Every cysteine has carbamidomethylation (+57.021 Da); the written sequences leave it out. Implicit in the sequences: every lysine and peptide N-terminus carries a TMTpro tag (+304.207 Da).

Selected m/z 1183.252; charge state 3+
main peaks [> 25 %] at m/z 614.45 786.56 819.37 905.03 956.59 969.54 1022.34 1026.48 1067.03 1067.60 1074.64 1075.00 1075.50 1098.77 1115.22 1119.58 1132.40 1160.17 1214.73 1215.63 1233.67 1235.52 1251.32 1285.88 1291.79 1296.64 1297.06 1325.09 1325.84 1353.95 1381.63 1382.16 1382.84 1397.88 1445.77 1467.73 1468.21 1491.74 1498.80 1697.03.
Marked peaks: -
Suggested sequence: no confident match

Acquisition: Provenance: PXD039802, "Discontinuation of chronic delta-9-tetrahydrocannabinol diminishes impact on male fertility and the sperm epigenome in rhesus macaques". The sample was sourced from Macaca mulatta. Recorded for this sample: run type: fraction series; material: seminal fluid; mixed conditions: pre-THC, moderate THC, heavy THC and post-discontinuation samples plus pooled reference. Protease used: trypsin. Tandem mass spectra were obtained on Orbitrap Fusion. Low-resolution MS/MS; allow 0.5 m/z on fragment masses.